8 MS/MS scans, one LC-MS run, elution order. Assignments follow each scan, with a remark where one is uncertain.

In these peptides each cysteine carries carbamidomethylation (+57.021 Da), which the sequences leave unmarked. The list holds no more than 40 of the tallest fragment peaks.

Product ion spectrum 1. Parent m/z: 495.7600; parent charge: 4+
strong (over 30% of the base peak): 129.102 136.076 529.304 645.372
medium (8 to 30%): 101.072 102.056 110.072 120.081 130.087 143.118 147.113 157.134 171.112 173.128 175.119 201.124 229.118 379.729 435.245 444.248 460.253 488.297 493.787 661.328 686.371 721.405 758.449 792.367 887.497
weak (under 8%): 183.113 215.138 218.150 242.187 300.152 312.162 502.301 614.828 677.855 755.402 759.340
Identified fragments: 129.102: y1-H2O; 136.076: imm. Y; 529.304: y10++; 645.372: y6; 143.118: int(AV-CO); 201.124: y2-NH3; 130.087: y1-NH3; 493.787: y9++; 147.113: y1; 444.248: y8++; 758.449: y7; 887.497: y8; 229.118: int(VE); 102.056: imm. E; 435.245: y8-H2O++; 460.253: y4; 379.729: y7++; 171.112: int(AV); 101.072: imm. Q; 218.150: y2; 242.187: b2; 759.340: b6
Leading candidate: KLENCNYAVELGKNQAK selected as M+1 (confidence 90%)

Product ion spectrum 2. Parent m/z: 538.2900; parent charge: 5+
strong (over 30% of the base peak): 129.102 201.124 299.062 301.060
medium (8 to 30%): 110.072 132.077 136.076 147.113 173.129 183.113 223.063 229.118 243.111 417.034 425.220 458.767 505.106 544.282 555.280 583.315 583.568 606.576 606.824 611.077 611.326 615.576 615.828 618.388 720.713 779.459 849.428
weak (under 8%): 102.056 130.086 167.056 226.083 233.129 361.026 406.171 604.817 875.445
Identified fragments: 201.124: a2; 129.102: y1-H2O; 555.280: b15+++; 229.118: b2; 136.076: imm. Y; 147.113: y1; 618.388: y5; 110.072: imm. H; 720.713: y18+++; 130.086: y1-NH3; 102.056: imm. E
Leading candidate: DLEGLSQRHEEKVAAYDKLEKTK (confidence 60%)

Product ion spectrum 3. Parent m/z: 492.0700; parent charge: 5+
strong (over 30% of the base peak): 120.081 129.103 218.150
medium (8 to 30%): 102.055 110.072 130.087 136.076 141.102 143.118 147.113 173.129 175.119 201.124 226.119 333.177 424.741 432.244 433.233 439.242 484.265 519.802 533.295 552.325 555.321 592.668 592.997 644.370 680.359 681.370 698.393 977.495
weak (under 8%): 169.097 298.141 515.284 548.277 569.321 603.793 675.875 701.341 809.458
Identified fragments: 129.103: y1-H2O; 120.081: imm. F; 218.150: y2; 977.495: y9; 681.370: b7; 147.113: y1; 533.295: y5; 333.177: y3; 130.087: y1-NH3; 201.124: y2-NH3; 552.325: b6; 432.244: y4; 484.265: b10++; 592.997: b18+++ M+1; 141.102: int(PA-CO); 680.359: y6; 102.055: imm. E; 439.242: b5; 592.668: b18+++; 809.458: b8; 569.321: b12++; 298.141: int(PAE); 169.097: int(PA); 515.284: y5-H2O; 675.875: b14++
Leading candidate: ARGPGLEKTGVAVNKPAEFTVDAK selected as M+1 (confidence 50%) / ARGPGLEKTGVAVN[Deamidated]KPAEFTVDAK (confidence 35%)

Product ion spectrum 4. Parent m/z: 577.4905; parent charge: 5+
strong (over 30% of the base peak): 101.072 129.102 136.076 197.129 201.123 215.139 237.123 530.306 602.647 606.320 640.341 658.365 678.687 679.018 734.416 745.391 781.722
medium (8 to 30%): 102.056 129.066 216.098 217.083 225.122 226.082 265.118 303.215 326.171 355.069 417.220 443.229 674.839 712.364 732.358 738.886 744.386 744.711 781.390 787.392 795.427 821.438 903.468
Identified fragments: 136.076: imm. Y; 129.102: y1-H2O; 237.123: int(TY-CO); 602.647: y15+++; 679.018: y17+++ M+1; 606.320: y5; 640.341: y16+++; 734.416: y6; 215.139: a2; 678.687: y17+++; 101.072: imm. Q; 201.123: int(LS); 903.468: y15++; 738.886: y12++; 326.171: b3-H2O; 225.122: b2-H2O; 674.839: y11++; 712.364: y18+++; 795.427: y13++; 216.098: int(NT); 102.056: a1; 303.215: y2; 265.118: int(TY); 217.083: int(TD)
Leading candidate: ELTYQNTDLSEIKEEEQVKSTDRK (confidence 90%)

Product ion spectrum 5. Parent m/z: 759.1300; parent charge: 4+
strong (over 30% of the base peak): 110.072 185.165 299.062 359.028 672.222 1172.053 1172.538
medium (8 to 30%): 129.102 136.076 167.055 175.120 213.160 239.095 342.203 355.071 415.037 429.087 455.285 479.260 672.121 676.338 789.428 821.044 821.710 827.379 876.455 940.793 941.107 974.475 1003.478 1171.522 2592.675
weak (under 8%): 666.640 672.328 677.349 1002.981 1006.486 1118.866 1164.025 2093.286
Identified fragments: 185.165: a2; 110.072: imm. H; 1171.522: y20++; 876.455: y7; 213.160: b2; 940.793: y24+++; 676.338: y5; 342.203: b3; 479.260: int(EIVH); 175.120: y1; 455.285: b4; 789.428: y6; 1006.486: b18-NH3++
Leading candidate: LVEIVHPSQEEDRHSNASQSLCEIVR selected as M+1 (confidence 80%) / LVEIVHPSQEEDRHSN[Deamidated]ASQSLCEIVR (confidence 5%)

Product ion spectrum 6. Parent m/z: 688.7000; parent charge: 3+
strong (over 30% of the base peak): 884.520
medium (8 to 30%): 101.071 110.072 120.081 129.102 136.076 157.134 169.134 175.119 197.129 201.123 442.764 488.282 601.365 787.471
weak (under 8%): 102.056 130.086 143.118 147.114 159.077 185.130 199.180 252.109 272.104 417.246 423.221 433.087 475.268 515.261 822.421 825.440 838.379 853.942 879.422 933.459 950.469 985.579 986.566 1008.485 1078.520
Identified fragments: 884.520: y8; 169.134: int(PV-CO); 175.119: y1; 787.471: y7; 488.282: y4; 110.072: imm. H; 157.134: int(AL-CO); 197.129: int(PV); 201.123: int(LS); 601.365: y5; 442.764: y8++; 101.071: a2; 1078.520: b11; 102.056: imm. E; 417.246: y3; 950.469: b9; 985.579: y9; 185.130: int(AL); 252.109: int(HN)
Leading candidate: GALSIHNQEGATPVSLALER selected as M+1 (confidence 90%)

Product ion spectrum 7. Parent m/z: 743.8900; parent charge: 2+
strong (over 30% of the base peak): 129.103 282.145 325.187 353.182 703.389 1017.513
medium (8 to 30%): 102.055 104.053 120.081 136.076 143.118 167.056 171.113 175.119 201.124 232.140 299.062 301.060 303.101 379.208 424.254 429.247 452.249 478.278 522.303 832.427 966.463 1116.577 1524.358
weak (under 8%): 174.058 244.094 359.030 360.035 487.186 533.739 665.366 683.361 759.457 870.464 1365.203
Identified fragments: 353.182: b4-H2O; 1017.513: y9; 703.389: y6; 282.145: b3-H2O; 325.187: int(PQV); 232.140: y2; 832.427: y7; 102.055: a1; 120.081: imm. F; 452.249: b5-H2O; 175.119: y1; 379.208: y3; 1116.577: y10; 201.124: a2; 143.118: int(VA-CO); 478.278: y4; 171.113: int(VA)
Leading candidate: Q[Deamidated]VAAVGQEPQVFGR (confidence 85%) / QVAAVGQEPQVFGR selected as M+1 (confidence 10%)

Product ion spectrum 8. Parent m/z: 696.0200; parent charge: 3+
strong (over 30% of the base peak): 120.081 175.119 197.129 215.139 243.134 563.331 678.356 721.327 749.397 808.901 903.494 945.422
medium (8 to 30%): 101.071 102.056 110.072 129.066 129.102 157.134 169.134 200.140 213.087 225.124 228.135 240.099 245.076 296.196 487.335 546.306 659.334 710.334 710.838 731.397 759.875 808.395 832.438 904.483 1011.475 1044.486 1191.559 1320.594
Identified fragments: 120.081: imm. F; 215.139: a2; 721.327: y6; 175.119: y1; 945.422: y8; 197.129: int(PV); 243.134: b2; 808.901: y14++ M+1; 102.056: a1; 169.134: int(PV-CO); 710.838: y12++ M+1; 228.135: int(LN); 1044.486: y9; 110.072: imm. H; 731.397: b13++; 710.334: y12++; 200.140: int(LN-CO); 759.875: y13++; 225.124: b2-H2O; 808.395: y14++; 1191.559: y10; 296.196: int(PVV); 1320.594: y11
Leading candidate: ELLNPVVEFVSHPSTTCR selected as M+1 (confidence 90%)

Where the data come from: In terms of species, the sample is from Homo sapiens. Recorded for this sample: material: peripheral blood mononuclear cells; treatment: inflammatory stimulation plus dexamethasone; extract: cytoplasmic proteins. enzyme=trypsin. Fragmentation method: HCD.